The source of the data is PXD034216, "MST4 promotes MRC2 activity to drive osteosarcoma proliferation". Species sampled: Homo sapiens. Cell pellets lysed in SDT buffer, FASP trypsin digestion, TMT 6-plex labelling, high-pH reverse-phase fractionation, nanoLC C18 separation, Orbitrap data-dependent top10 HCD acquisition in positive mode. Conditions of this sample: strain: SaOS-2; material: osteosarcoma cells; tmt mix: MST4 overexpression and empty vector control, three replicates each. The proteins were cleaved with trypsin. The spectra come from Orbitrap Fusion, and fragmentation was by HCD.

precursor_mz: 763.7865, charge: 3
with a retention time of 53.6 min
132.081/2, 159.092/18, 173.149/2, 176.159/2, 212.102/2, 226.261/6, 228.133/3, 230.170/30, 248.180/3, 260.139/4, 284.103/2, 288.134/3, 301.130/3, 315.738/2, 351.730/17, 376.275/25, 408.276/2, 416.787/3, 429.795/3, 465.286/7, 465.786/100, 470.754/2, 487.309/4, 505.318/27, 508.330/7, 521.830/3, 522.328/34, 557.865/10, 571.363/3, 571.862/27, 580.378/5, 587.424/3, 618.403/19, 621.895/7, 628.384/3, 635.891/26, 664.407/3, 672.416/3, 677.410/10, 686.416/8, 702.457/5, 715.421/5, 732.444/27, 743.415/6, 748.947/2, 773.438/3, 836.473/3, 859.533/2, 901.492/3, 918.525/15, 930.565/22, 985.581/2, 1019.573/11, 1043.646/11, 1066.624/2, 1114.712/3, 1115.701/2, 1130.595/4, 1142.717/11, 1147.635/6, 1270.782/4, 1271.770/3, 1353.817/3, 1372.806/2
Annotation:
m/z 376.275: y1
m/z 505.318: y2
m/z 618.403: y3
m/z 732.444: y4
m/z 918.525: y5
m/z 1019.573: y6
m/z 1147.635: y7
m/z 587.424: b1
m/z 702.457: b2
m/z 351.730: b2++
m/z 408.276: b3++
m/z 930.565: b4
m/z 465.786: b4++
m/z 1043.646: b5
m/z 522.328: b5++
m/z 1142.717: b6
m/z 571.862: b6++
m/z 1270.782: b7
m/z 635.891: b7++
m/z 686.416: b8++
m/z 836.473: b10++
m/z 487.309: y2-H2O
m/z 715.421: y4-NH3
m/z 901.492: y5-NH3
m/z 1130.595: y7-NH3
m/z 1353.817: b8-H2O
m/z 677.410: b8-H2O++
m/z 228.133: int VQ
m/z 260.139: int TW-CO
m/z 288.134: int TW
m/z 301.130: int WN
m/z 159.092: imm. W
m/z 230.170: intact tag
Best candidate: [TMT6plex]-K[TMT6plex]DLDLVQTWNLEK[TMT6plex] (prob. 99%)
PTMs: a TMT 6/10/11-plex tag on the N-terminus, a TMT 6/10/11-plex tag on K1 and a TMT 6/10/11-plex tag on K13; Formula: C96[13C]12H176N21[15N]3O29; Calculated monoisotopic mass: 2288.3349 Da; Mass error: +1.2 ppm; Intensity explained: 82%; Backbone bonds with an ion: 12 of 12; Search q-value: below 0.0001; Protein: Microtubule-actin cross-linking factor 1, isoforms 1/2/3/4/5 (MACF1, Q9UPN3); Organism: Homo sapiens; Order taken from the database: none